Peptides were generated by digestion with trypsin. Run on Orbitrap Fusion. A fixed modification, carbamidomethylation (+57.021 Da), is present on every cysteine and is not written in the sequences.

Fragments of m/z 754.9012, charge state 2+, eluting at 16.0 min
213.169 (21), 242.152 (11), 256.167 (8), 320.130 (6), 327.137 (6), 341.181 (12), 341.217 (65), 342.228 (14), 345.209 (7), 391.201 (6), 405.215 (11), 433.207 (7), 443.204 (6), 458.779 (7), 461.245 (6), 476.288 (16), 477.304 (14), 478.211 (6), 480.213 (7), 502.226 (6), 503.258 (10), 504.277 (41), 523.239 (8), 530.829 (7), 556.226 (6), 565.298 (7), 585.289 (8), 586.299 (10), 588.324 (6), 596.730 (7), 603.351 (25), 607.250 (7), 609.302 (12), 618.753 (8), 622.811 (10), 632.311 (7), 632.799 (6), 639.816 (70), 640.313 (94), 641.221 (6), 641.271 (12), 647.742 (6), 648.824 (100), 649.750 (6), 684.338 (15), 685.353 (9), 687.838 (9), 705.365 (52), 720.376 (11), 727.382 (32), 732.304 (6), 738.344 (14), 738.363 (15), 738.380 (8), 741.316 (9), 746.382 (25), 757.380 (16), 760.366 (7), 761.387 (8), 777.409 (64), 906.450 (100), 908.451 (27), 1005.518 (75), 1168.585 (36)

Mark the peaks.
477.30 -> y4, 720.38 -> y6, 777.41 -> y7, 906.45 -> y8, 1005.52 -> y9, 503.26 -> y9^2+, 1168.59 -> y10, 648.82 -> y11^2+, 705.37 -> y12^2+, 341.22 -> b3, 504.28 -> b4, 603.35 -> b5, 588.32 -> y5-H2O, 639.82 -> y11-H2O^2+, 640.31 -> y11-NH3^2+, 476.29 -> a4, 746.38 -> prec-NH3^2+, 405.22 -> int(LQY)

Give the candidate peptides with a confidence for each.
{"VLQYVEGNETTKK": "99%"}

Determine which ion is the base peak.
m/z 648.824 is assigned as y11^2+, that is, the last 11 residues (QYVEGNETTKK), charge 2+.

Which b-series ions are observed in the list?
b3, b4 and b5.